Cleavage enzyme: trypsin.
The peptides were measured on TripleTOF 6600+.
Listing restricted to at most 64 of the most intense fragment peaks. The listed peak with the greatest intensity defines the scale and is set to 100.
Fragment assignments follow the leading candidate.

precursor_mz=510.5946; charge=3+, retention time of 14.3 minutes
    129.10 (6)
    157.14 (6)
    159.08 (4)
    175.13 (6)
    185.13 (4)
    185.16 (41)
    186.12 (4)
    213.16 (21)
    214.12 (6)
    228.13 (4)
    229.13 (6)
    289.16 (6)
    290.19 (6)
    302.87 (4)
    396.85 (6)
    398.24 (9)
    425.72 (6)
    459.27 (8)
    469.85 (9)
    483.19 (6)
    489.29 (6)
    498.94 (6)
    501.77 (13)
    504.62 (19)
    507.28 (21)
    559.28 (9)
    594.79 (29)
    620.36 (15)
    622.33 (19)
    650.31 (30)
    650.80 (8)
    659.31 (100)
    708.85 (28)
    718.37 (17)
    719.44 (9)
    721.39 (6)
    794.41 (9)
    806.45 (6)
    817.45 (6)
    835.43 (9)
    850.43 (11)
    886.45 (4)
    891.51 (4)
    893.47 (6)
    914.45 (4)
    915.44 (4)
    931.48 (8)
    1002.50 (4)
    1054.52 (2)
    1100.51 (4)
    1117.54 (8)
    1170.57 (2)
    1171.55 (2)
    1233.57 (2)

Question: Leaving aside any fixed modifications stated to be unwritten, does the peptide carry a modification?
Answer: No, none.

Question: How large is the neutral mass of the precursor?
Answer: That works out to 1528.762 Da: (m/z − 1.00728) × 3.

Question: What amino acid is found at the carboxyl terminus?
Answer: Arginine, R.

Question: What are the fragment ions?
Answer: 185.16 = a2; 213.16 = b2; 489.29 = y3; 501.77 = y8 2+; 559.28 = y9 2+; 594.79 = y10 2+; 650.31 = y11-H2O 2+; 650.80 = y11-NH3 2+; 659.31 = y11 2+; 708.85 = y12 2+; 718.37 = y5; 794.41 = b8-H2O; 914.45 = y7-NH3; 931.48 = y7; 1100.51 = y9-NH3; 1117.54 = y9; 1170.57 = y10-H2O; 1171.55 = y10-NH3

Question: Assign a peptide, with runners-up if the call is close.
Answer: IVEADANVNDWKR (99%)

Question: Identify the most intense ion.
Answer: m/z 659.31 corresponds to y11 2+, i.e. the last 11 residues (EADANVNDWKR), charge 2+.

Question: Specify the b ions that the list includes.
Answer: b2.

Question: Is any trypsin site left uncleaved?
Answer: No cut occurred after K12, so the count is 1.

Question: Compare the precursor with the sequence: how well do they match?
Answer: From the calculated m/z, 510.5951, an error of -0.9 ppm follows.